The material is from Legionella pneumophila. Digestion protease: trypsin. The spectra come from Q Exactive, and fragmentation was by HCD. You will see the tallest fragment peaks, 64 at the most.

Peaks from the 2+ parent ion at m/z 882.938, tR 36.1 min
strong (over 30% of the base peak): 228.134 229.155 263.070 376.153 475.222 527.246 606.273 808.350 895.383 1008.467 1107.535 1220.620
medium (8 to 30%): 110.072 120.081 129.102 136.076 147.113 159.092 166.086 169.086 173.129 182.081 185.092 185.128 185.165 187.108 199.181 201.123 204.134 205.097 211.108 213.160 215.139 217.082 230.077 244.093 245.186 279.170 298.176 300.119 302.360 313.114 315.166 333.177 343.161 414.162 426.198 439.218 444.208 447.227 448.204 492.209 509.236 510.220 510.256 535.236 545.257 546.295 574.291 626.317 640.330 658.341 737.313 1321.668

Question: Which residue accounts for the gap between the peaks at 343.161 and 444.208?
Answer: The separation is 101.047, consistent with threonine (T) at residue mass 101.048.

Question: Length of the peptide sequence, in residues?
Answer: It has 17 residues.

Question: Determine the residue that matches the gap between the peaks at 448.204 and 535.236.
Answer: The difference is 87.032, which corresponds to serine (S), residue mass 87.032.

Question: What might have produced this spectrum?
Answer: LNDTTIVISAMASDEGK (confident)

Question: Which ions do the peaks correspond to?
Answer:
y1-H2O	129.102
y1	147.113
int. IS-CO	173.129
int. IV-CO	185.165
y2-NH3	187.108
int. IS	201.123
y2	204.134
b2-NH3	211.108
int. IV	213.160
int. TI	215.139
int. DT	217.082
b2	228.134
int. ND	230.077
a3	315.166
y3	333.177
b3	343.161
b4-H2O	426.198
b4	444.208
y4	448.204
b5-H2O	527.246
y5	535.236
b5	545.257
y6	606.273
b6-H2O	640.330
b6	658.341
y7	737.313
y8	808.350
y9	895.383
y10	1008.467
y11	1107.535
y12	1220.620
y13	1321.668

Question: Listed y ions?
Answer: y1, y2, y3, y4, y5, y6, y7, y8, y9, y10, y11, y12 and y13.